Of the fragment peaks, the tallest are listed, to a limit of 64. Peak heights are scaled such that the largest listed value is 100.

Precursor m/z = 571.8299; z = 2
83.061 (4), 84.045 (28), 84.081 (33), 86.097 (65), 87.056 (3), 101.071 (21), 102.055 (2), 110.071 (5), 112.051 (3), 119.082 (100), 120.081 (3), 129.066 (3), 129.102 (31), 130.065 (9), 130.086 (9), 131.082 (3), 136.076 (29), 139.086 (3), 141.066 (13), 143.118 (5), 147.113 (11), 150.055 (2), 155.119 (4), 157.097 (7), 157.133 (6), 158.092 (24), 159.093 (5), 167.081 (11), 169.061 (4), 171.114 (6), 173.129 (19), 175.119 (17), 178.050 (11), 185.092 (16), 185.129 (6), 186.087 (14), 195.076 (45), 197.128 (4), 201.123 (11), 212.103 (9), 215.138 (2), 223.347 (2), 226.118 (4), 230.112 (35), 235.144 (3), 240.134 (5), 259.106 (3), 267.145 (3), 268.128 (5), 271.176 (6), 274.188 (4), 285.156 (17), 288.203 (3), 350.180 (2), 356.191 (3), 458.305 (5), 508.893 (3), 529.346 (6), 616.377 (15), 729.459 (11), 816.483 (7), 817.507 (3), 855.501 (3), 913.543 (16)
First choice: TQPSLSAGIIR [0.99]
Molecular formula: C49H87N15O16
Theoretical neutral mass: 1141.6455 Da
Error: -0.2 ppm
Intensity explained: 36%
Bonds covered: 8 of 10
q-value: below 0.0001
Protein: N-acetylmuramoyl-L-alanine amidase family protein (BG04_5564, A0A0B6ATP9)
Location: 263-273
Species: Priestia megaterium
Marked peaks:
86.097  Imm-L/I
230.112  b2
84.045  Imm-Q-NH3
158.092  y1-NH3
101.071  Imm-Q
175.119  y1
913.543  y9
616.377  y6
729.459  y7
212.103  b2-H2O
816.483  y8
271.176  y2-NH3
529.346  y5
159.093  y1-NH3 13C
458.305  y4
288.203  y2

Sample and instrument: The material is from Priestia megaterium NBRC 15308 = ATCC 14581. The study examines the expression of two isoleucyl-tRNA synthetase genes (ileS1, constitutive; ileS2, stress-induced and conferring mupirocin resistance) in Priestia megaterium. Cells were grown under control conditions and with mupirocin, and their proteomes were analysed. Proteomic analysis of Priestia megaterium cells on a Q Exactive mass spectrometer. Sample conditions: strain: NBRC 15308 (ATCC 14581). The protein sample was treated with trypsin for digestion. The instrument used was Q Exactive.